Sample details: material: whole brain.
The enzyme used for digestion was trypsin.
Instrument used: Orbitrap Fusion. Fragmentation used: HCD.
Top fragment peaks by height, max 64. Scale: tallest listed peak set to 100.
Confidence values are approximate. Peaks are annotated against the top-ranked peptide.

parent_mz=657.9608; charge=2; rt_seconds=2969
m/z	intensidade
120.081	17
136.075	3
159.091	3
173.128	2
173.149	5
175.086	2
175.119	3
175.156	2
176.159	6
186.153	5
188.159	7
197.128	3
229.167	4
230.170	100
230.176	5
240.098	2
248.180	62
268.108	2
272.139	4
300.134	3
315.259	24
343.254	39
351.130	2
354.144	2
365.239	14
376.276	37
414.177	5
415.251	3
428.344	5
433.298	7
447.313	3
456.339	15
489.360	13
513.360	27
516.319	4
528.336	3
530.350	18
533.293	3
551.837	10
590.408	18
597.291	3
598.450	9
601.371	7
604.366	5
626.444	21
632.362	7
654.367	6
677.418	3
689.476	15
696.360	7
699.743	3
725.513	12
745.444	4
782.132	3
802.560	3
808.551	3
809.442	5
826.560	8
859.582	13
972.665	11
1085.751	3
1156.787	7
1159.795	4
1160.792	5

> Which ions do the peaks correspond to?
376.276 = y1, 489.360 = y2, 590.408 = y3, 689.476 = y4, 802.560 = y5, 859.582 = y6, 972.665 = y7, 343.254 = b1, 456.339 = b2, 513.360 = b3, 626.444 = b4, 725.513 = b5, 826.560 = b6, 808.551 = b6-H2O, 315.259 = a1, 428.344 = a2, 598.450 = a4, 230.170 = whole tag

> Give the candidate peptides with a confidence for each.
(+229.16)-LIGIVTLK(+229.16)
Estimated confidence: 99%